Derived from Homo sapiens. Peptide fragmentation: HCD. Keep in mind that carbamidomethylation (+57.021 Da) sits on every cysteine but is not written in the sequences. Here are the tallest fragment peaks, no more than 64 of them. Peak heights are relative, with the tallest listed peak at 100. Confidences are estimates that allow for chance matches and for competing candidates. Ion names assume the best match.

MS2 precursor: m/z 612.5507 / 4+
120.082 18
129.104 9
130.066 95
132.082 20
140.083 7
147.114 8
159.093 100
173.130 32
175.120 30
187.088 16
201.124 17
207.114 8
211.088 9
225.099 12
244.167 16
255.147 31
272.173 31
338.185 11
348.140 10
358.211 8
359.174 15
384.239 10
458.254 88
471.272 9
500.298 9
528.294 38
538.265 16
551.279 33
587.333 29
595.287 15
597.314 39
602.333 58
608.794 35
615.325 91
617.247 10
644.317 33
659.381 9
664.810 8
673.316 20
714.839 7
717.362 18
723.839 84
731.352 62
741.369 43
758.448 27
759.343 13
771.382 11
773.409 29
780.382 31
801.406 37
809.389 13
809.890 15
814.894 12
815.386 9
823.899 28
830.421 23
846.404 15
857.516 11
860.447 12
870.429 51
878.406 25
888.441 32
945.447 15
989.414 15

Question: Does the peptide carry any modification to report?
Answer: No, none.

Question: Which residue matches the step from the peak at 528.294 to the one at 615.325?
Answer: Subtraction gives 87.031, which matches the residue mass of serine (S) (87.032).

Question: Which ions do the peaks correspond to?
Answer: 175.120 [y1 +R] | 272.173 [y2 +P] | 458.254 [y3 +W] | 644.317 [y5 +GE] | 731.352 [y6 +S] | 830.421 [y7 +V] | 945.447 [y8 +D] | 551.279 [y9(2+) +R] | 608.794 [y10(2+) +D] | 673.316 [y11(2+) +E] | 723.839 [y12(2+) +T] | 780.382 [y13(2+) +L] | 823.899 [y14(2+) +S] | 384.239 [b3 +RLN] | 471.272 [b4 +S] | 528.294 [b5 +G] | 615.325 [b6 +S] | 801.406 [b7 +W] | 888.441 [b8 +S] | 809.389 [b14(2+)] | 255.147 [y2-17] | 714.839 [y12-18(2+)] | 771.382 [y13-18(2+)] | 814.894 [y14-18(2+)] | 815.386 [y14-17(2+)] | 597.314 [b6-18] | 870.429 [b8-18] | 500.298 [a5] | 587.333 [a6] | 773.409 [a7] | 860.447 [a8] | 173.130 [internal-SL-28] | 201.124 [internal-SL] | 159.093 [Imm-W] | 809.890 [b14(2+) iso1]

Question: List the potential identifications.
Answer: RLNSGSWSLTEDRDVSGEWPR, probability 0.99